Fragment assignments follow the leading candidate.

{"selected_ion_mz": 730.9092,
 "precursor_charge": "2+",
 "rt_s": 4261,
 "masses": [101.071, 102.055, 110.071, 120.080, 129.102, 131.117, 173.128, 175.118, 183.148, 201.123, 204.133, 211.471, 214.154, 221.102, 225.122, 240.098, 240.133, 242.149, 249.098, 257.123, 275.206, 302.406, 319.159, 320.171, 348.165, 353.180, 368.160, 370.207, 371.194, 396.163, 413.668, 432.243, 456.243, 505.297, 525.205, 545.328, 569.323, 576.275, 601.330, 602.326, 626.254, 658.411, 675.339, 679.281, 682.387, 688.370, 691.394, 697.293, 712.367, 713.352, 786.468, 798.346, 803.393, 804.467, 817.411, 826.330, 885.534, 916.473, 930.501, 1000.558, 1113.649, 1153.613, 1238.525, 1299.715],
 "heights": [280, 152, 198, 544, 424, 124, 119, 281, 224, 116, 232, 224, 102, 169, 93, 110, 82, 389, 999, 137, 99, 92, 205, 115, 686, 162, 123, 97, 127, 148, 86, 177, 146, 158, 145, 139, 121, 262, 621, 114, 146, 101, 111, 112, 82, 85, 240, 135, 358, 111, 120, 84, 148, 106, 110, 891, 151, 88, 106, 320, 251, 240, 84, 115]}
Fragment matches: 204.133 is y2, 319.159 is y3, 432.243 is y4, 545.328 is y5, 658.411 is y6, 786.468 is y7, 885.534 is y8, 1000.558 is y9, 1113.649 is y10, 249.098 is b2, 348.165 is b3, 576.275 is b5, 675.339 is b6, 803.393 is b7, 129.102 is y1-H2O, 221.102 is a2, 320.171 is a3, 456.243 is IDVQ internal, 101.071 is imm(Q), 110.071 is imm(H)
Putative peptide: [-17.0265]-QHVIDVQILIDGK - 50% or [-17.0265]-QHVIDVQILLDGK - 50%
Mass alone cannot separate the I and L versions.
Measured neutral mass: 1459.804 Da

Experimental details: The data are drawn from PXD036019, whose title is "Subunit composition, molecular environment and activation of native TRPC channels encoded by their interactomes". Organisms in this study: Mus musculus and Rattus norvegicus. The digestion used trypsin.